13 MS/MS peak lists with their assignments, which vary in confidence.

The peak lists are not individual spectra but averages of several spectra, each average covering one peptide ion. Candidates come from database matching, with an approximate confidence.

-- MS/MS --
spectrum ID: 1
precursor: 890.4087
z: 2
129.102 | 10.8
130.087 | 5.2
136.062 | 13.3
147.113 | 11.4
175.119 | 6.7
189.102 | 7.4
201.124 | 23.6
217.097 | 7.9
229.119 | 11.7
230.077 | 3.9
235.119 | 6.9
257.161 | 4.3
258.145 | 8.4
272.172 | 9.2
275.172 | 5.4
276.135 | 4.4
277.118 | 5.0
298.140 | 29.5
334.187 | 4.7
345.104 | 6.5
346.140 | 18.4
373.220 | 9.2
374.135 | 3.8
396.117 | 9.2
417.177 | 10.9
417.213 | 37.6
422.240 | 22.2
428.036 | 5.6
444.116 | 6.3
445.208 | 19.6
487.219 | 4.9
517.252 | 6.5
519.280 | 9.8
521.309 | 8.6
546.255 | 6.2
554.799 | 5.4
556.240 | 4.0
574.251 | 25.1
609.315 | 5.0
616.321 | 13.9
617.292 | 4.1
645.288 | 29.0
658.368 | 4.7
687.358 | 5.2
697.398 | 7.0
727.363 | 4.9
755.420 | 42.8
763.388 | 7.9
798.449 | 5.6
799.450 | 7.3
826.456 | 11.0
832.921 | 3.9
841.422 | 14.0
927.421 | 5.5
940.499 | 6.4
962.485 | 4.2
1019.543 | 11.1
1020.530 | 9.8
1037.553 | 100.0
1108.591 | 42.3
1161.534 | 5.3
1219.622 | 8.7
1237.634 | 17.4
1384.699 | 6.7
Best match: DIS[Phospho]FEAPNAPHVFQK
ID confidence: almost certain, 99%
Could also be: n/a
Matched peaks: y9 1037.55, y6 755.42, y10 1108.59, b3-H3PO4 298.14, b6-H3PO4 645.29, b5-H3PO4 574.25, a2 201.12, y3 422.24, b4-H3PO4 445.21, y11 1237.63, p-H3PO4++ 841.42, internal-PNAPHV 616.32, b2 229.12, y1 147.11, y7 826.46, y1-H2O 129.10, y9++ 519.28, y9-NH3 1020.53, b3 396.12, y11-H2O 1219.62, y4 521.31, y2-NH3 258.15, internal-PH 235.12, y12 1384.70, internal-PNAPH 517.25, y8 940.50, internal-S[Phospho]FE 444.12, b9-H3PO4 927.42, y10++ 554.80, y2 275.17, b11-H3PO4 1161.53, y1-NH3 130.09, internal-PHVFQ 609.32, internal-FE 277.12, y13-H3PO4++ 727.36, y5 658.37, internal-PHV 334.19, internal-FQ 276.14, y2-H2O 257.16

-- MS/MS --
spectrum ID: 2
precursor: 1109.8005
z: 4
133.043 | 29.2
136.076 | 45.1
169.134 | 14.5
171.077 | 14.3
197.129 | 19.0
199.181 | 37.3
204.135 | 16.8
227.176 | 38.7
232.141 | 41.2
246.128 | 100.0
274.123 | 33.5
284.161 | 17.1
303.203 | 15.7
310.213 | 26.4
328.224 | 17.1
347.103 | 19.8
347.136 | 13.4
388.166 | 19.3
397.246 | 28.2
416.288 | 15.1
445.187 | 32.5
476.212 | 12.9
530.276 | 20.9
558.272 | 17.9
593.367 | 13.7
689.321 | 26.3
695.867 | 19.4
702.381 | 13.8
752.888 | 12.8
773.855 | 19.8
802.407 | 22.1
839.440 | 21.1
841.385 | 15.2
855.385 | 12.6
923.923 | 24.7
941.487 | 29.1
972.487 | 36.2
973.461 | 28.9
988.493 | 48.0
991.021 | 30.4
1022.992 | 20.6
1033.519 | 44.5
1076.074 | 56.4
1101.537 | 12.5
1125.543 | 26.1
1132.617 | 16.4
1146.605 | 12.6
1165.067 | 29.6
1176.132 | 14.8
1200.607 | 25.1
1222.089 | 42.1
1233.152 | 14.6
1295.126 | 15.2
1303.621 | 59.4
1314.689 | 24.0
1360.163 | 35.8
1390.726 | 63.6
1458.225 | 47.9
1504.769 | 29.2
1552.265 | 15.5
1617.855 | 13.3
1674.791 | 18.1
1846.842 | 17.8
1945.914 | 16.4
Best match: C[Carbamidomethyl]INGITANKEVC[Carbamidomethyl]EGYVYNSIGIVTYLNPFIGHHNGDIVGK
ID confidence: almost certain, 99%
Could also be: n/a
Matched peaks: a2 246.13, y13 1390.73, y20++ 1076.07, imm(Y) 136.08, y10 1033.52, b9 972.49, b2 274.12, b4 445.19, y18++ 991.02, a1 133.04, y14 1504.77, y17++ 941.49, b11 1200.61, y24++ 1314.69, y8 839.44, a5 530.28, internal-C[Carbamidomethyl]EG 347.10, b14++ 773.86, y13++ 695.87, b3 388.17, b5 558.27, y2 204.14, y21++ 1132.62, y3 303.20, y4 416.29, y22++ 1176.13, y23++ 1233.15, y7 702.38, y15 1617.86, y14++ 752.89, b15++ 855.39, y11 1146.61, b10 1101.54

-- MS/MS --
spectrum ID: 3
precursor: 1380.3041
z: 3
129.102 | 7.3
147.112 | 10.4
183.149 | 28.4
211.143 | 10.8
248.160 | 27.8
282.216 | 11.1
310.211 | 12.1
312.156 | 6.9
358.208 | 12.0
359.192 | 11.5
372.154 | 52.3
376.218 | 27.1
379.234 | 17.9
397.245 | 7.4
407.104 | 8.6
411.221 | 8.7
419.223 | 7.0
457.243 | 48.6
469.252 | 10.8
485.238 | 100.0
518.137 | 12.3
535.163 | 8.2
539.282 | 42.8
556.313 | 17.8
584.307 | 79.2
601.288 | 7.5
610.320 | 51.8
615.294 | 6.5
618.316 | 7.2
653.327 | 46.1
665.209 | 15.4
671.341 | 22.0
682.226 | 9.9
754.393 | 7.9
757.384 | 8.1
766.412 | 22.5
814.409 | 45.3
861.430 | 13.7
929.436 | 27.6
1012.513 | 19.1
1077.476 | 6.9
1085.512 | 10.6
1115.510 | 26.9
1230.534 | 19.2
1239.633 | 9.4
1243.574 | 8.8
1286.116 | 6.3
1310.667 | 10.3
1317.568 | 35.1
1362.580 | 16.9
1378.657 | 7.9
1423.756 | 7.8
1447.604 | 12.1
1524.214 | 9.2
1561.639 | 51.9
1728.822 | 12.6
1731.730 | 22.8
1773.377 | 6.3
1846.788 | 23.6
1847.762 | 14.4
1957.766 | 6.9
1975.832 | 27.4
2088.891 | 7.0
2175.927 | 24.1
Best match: C[Carbamidomethyl]MDQFPVDVYQGGAGTSVNMNTN[Deamidated]EVLANIGLELMGHQK
ID confidence: less likely, 30%
Could also be: C[Carbamidomethyl]MDQFPVDVYQGGAGTSVN[Deamidated]MNTNEVLANIGLELMGHQK [less likely, 30%]; C[Carbamidomethyl]MDQFPVDVYQGGAGTSVNMN[Deamidated]TNEVLANIGLELMGHQK [less likely, 30%]
Matched peaks for the leading candidate: y9 1012.51, b5-NH3 665.21, b4-NH3 518.14, y4 469.25, y1 147.11, y12 1310.67, b5 682.23, y11 1239.63, y29++ 1524.21, b3 407.10, b4 535.16, y27++ 1378.66, y13 1423.76, y1-H2O 129.10, y24++ 1286.12

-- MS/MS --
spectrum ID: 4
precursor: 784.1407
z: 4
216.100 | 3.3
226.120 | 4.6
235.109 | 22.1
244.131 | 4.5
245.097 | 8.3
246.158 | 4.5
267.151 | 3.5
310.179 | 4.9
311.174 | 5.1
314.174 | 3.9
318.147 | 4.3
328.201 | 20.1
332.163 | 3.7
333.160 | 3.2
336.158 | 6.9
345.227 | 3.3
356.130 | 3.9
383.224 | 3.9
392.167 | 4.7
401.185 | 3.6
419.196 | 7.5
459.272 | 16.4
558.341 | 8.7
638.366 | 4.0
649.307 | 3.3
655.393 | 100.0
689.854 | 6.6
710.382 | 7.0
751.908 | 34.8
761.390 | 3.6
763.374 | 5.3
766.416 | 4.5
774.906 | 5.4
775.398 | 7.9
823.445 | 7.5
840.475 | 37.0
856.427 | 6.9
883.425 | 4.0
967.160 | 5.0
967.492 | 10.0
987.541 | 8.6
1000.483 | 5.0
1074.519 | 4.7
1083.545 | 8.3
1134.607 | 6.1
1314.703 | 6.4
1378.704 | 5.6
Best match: AYTTFSQTKNDQLKEPM[Oxidation]FFGQPVNVAR
ID confidence: highly likely, 90%
Could also be: n/a
Matched peaks: y6 655.39, y8 840.48, b2 235.11, y6++ 328.20, y4 459.27, y25+++ isotope 967.49, y5 558.34, y9 987.54, internal-PM[Oxidation] 245.10, b4-H2O 419.20, y8-NH3 823.45, b3 336.16, y12++ 689.85, y12-CH4SO 1314.70, y10 1134.61, y12 1378.70, internal-PVN 311.17, b17++ 1000.48, y25+++ 967.16, internal-PM[Oxidation]F 392.17, internal-QP 226.12, y2 246.16, b3-H2O 318.15, y6-NH3 638.37, y3 345.23, internal-SQ 216.10, internal-FGQ 333.16

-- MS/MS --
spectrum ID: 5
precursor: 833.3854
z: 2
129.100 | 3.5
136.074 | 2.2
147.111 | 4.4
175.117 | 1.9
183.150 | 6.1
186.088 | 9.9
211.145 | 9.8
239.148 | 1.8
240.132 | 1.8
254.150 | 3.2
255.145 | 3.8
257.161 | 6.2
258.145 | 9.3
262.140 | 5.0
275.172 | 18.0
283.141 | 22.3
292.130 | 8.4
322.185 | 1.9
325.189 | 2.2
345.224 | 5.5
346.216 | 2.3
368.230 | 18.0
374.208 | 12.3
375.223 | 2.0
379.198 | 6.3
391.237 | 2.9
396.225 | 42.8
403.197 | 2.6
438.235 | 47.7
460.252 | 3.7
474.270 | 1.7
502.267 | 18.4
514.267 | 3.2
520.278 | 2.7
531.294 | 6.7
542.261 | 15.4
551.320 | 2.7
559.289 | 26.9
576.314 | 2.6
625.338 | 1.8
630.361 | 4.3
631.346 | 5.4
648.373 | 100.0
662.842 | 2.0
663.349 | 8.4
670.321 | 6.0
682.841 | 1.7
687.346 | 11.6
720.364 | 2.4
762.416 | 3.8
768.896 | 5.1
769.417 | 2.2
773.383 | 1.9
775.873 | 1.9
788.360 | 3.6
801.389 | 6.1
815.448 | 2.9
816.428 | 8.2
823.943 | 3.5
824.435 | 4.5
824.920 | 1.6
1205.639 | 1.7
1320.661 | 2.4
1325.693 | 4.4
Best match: DGEM[Oxidation]EESKQQLIDK
ID confidence: highly likely, 90%
Could also be: n/a
Matched peaks: p-CH4SO++ 801.39, y2 262.14, y1 147.11, y1-H2O 129.10, y3 375.22, y13++ 775.87, y11++ 682.84

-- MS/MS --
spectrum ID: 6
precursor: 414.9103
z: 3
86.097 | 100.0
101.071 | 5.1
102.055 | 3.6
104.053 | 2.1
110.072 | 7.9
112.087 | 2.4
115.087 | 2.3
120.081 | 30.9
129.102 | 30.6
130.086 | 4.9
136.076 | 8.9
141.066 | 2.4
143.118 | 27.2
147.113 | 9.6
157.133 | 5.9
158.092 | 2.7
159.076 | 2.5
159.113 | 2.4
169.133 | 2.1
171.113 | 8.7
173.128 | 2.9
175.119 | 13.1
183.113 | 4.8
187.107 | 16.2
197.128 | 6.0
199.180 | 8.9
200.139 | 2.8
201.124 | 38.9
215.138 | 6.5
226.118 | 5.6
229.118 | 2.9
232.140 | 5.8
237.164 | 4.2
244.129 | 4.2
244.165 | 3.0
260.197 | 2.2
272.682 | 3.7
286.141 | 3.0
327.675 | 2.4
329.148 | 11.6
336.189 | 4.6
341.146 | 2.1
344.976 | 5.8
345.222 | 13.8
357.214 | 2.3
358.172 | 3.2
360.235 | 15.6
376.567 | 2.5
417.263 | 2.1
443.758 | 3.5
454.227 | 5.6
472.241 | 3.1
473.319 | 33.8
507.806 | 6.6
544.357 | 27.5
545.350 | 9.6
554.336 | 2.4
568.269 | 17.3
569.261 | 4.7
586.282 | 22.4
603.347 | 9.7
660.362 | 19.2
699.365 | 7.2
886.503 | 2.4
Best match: DLKDNIALGRK
ID confidence: almost certain, 99%
Could also be: n/a
Matched peaks: imm(L/I) 86.10, a2 201.12, y4 473.32, y1-H2O 129.10, y5 544.36, internal-LG-CO 143.12, b5 586.28, b5-H2O 568.27, y3 360.24, y1 147.11, internal-LG 171.11, b6 699.37, y9++ 507.81, b4-H2O 454.23, y1-NH3 130.09, b5-NH3 569.26, internal-KD 244.13, y4++ 237.16, y5++ 272.68, y8++ 443.76, internal-KDN 358.17, b4 472.24, b2 229.12, y10+++ 376.57, imm(R-NH3) 112.09, y8 886.50, b3 357.21

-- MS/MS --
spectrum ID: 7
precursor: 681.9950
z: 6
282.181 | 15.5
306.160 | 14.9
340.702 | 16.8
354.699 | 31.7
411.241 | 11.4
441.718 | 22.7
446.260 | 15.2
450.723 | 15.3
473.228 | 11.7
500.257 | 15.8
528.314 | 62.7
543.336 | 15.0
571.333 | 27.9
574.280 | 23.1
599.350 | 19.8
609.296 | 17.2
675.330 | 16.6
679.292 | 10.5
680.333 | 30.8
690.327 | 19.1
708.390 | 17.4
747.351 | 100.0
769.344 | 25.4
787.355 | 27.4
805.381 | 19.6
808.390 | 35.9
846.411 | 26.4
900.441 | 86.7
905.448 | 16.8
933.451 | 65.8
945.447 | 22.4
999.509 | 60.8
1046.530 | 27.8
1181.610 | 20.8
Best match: ARPFVHIMQDKDIEENYHAQFMEQALHQAGFETR
ID confidence: about even, 60%
Could also be: n/a
Matched peaks: y7 808.39, b6++ 354.70, y6 680.33, b5 571.33, y8 945.45, b6 708.39, y5 609.30, b15++ 905.45, a5 543.34, y8++ 473.23, b7++ 411.24

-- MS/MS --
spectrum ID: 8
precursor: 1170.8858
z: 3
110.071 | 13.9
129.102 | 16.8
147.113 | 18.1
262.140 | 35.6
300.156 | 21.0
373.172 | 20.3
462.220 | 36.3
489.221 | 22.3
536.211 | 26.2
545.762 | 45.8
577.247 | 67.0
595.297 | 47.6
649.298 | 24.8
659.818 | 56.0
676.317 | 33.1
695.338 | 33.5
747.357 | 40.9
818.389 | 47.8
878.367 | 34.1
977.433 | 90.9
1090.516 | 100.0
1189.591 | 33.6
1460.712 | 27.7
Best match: DDPAHINDVIVEAAISTILDC[Carbamidomethyl]EDSVAAVDAEDK
ID confidence: almost certain, 99%
Could also be: n/a
Matched peaks: b10 1090.52, b9 977.43, y5 577.25, b12++ 659.82, y8 818.39, b11++ 595.30, b10++ 545.76, y7 747.36, y4 462.22, y2 262.14, b8 878.37, b11 1189.59, b13++ 695.34, y6 676.32, b14 1460.71, b5 536.21, b6 649.30, b9++ 489.22, internal-VEA 300.16, y3-H2O 373.17, y1 147.11, y1-H2O 129.10, imm(H) 110.07

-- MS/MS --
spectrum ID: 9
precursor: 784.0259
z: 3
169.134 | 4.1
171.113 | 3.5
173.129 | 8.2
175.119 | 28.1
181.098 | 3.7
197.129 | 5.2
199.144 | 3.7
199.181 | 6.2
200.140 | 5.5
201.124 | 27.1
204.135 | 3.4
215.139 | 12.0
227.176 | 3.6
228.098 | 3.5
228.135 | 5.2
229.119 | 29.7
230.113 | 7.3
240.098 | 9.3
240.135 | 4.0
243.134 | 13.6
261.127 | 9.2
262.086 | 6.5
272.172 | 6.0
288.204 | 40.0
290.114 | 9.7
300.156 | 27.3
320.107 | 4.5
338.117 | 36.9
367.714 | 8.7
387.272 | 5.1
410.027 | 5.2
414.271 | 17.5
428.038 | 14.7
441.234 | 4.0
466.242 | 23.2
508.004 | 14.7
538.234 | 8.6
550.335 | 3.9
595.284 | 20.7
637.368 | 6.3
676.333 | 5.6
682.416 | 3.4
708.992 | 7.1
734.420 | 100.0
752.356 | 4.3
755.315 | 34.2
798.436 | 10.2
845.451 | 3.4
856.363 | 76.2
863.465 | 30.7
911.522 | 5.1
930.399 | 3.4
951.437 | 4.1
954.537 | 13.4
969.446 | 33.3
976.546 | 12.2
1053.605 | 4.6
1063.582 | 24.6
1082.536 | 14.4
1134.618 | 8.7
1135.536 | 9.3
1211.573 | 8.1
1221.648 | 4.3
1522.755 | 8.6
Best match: DLAVS[Phospho]SGSAC[Carbamidomethyl]TSASLEPSYVLR
ID confidence: about even, 40%
Could also be: DLAVSS[Phospho]GSAC[Carbamidomethyl]TSASLEPSYVLR [less likely, 30%]; DLAVSSGS[Phospho]AC[Carbamidomethyl]TSASLEPSYVLR [less likely, 25%]
Matched peaks for the leading candidate: y6 734.42, y2 288.20, internal-AVS[Phospho] 338.12, y7 863.47, b2 229.12, y1 175.12, b3 300.16, a2 201.12, y9 1063.58, internal-LE 243.13, y8 976.55, internal-LE-CO 215.14, y6++ 367.71, y10 1134.62, internal-C[Carbamidomethyl]T 262.09, y5 637.37, y3 387.27, internal-AVS[Phospho]-H2O 320.11, y11 1221.65, y4 550.34, internal-AV 171.11, b10-H3PO4 930.40, y7-H2O 845.45

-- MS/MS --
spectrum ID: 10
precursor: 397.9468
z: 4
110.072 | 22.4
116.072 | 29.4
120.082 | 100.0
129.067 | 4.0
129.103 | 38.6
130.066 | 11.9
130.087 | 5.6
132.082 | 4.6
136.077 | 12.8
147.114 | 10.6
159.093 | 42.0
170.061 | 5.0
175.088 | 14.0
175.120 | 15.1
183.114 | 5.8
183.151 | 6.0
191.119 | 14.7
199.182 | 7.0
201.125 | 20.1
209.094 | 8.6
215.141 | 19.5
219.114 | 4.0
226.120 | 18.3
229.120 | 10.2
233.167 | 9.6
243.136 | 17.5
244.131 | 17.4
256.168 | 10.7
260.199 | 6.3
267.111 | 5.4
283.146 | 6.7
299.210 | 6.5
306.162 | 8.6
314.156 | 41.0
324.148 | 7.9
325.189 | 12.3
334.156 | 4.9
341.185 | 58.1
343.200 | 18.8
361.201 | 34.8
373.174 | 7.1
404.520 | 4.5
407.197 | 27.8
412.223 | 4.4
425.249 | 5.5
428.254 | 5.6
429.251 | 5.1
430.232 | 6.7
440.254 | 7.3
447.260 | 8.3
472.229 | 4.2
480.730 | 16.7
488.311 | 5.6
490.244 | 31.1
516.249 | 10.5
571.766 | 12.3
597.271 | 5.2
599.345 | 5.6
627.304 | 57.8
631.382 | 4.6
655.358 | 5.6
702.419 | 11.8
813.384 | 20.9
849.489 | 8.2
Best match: DKVSQAFWHEWR
ID confidence: almost certain, 99%
Could also be: n/a
Matched peaks: imm(F) 120.08, y4 627.30, imm(W) 159.09, y4++ 314.16, y2 361.20, y3 490.24, y5++ 407.20, imm(H) 110.07, y5 813.38, b3 343.20, b2-H2O 226.12, b2 244.13, y6++ 480.73, y1 175.12, internal-AF-CO 191.12, y8-NH3++ 571.77, b3-H2O 325.19, y7++ 516.25, b6-H2O++ 306.16, internal-WH 324.15, b4 430.23, internal-HE 267.11, internal-FW 334.16, b4-H2O 412.22, b11+++ 472.23, internal-AF 219.11

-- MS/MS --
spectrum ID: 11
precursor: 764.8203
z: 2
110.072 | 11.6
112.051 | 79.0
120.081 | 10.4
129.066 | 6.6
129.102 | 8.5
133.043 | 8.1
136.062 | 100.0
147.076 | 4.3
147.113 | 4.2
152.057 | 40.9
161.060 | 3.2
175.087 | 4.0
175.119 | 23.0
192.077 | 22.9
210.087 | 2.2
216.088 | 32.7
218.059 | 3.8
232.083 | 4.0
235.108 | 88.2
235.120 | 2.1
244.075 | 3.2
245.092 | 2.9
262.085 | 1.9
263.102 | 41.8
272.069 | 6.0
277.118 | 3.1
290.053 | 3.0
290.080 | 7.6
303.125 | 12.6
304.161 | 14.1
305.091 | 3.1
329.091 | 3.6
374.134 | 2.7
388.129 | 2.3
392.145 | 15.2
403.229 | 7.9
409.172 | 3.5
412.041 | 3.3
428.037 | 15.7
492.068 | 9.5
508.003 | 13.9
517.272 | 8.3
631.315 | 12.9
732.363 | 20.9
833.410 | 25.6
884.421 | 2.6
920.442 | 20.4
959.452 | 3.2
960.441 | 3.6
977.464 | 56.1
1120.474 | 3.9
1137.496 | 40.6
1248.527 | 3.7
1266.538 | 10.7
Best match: DFEC[Carbamidomethyl]GSTTNNVER
ID confidence: almost certain, 99%
Could also be: n/a
Matched peaks: a2 235.11, y9 977.46, b2 263.10, y10 1137.50, y7 833.41, y1 175.12, y6 732.36, y8 920.44, b3 392.15, y2 304.16, y5 631.32, y11 1266.54, imm(F) 120.08, y4 517.27, imm(C(cam)) 133.04, y3 403.23, internal-EC[Carbamidomethyl] 290.08, internal-EC[Carbamidomethyl]-H2O 272.07, y10-NH3 1120.47, internal-C[Carbamidomethyl]G 218.06, y11-H2O 1248.53, y9-NH3 960.44, y9-H2O 959.45, internal-C[Carbamidomethyl]GS 305.09, internal-FE 277.12, b2-H2O 245.09, b3-H2O 374.13, internal-EC[Carbamidomethyl]-CO 262.09

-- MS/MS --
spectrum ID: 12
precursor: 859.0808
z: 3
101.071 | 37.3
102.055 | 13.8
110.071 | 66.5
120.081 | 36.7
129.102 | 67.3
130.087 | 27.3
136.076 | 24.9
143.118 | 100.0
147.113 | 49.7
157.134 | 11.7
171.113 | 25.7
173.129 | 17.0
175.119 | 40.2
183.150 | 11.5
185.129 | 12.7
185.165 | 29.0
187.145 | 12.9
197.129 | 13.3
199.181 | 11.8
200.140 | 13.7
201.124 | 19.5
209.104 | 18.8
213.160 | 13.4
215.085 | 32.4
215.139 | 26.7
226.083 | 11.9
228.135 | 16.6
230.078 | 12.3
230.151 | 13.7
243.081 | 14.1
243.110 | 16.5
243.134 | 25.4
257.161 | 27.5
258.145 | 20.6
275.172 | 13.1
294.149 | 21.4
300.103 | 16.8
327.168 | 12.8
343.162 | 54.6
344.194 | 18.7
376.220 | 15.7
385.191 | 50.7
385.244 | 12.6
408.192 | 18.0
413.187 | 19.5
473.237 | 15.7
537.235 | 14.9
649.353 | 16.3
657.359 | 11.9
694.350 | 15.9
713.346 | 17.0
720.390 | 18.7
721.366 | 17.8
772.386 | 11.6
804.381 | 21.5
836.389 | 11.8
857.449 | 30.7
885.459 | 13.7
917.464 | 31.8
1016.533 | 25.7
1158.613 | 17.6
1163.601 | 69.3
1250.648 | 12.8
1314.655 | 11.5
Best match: C[Pyro-carbamidomethyl]VGIQNEQLVHHDIIDAIENM[Oxidation]K
ID confidence: highly likely, 90%
Could also be: n/a
Matched peaks: y1-H2O 129.10, imm(H) 110.07, a4 385.19, y1 147.11, imm(Q) 101.07, a2 215.09, y1-NH3 130.09, y2 294.15, b4 413.19, y3-CH4SO 344.19, y3 408.19, y6 721.37, b3 300.10, y4-CH4SO 473.24, y4 537.24, b2 243.08, imm(E) 102.06, y8-CH4SO 885.46, y2-CH4SO 230.15, y11-CH4SO 1250.65, y6-CH4SO 657.36, y7 836.39, y7-CH4SO 772.39, y11 1314.66

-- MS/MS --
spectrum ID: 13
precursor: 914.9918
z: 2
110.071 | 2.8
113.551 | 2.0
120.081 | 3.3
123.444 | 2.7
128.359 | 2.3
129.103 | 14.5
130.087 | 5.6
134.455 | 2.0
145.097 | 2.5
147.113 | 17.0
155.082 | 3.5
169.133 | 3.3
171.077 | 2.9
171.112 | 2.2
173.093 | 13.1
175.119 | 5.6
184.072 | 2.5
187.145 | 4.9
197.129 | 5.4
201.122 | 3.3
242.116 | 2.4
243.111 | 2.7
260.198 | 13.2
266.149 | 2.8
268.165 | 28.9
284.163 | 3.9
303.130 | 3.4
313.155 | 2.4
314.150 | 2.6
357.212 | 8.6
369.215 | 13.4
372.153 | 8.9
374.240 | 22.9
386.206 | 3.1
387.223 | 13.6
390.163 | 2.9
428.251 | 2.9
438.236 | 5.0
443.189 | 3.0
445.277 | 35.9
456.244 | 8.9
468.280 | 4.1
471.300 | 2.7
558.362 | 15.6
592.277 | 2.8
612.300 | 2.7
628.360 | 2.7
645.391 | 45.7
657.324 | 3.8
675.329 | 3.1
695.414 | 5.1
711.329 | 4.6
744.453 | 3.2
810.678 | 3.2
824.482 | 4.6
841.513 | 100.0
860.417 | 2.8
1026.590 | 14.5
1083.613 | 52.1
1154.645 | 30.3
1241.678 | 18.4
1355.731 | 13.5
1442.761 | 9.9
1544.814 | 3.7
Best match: ATITSNSAGGQPVSLANLK
ID confidence: almost certain, 99%
Could also be: n/a
Matched peaks: y8 841.51, y11 1083.61, y6 645.39, y4 445.28, y12 1154.65, b3-H2O 268.17, y3 374.24, y13 1241.68, y1 147.11, y5 558.36, y10 1026.59, y1-H2O 129.10, b4 387.22, y14 1355.73, b4-H2O 369.22, y2 260.20, b2 173.09, y15 1442.76, b5-H2O 456.24, y3-NH3 357.21, y1-NH3 130.09, internal-PV 197.13, y8-NH3 824.48, internal-PVSLA 468.28, internal-PVS 284.16, b7-H2O 657.32, b2-H2O 155.08, internal-TSN 303.13, internal-SL 201.12, internal-PV-CO 169.13, y7 744.45, b7 675.33, internal-SLAN 386.21, internal-TSNS 390.16, y4-NH3 428.25, b10 860.42, internal-PVS-H2O 266.15, y6-NH3 628.36, internal-GGQ 243.11, internal-AGGQ 314.15, a2 145.10

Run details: The biological material was derived from Escherichia coli. MS/MS fragmentation: HCD.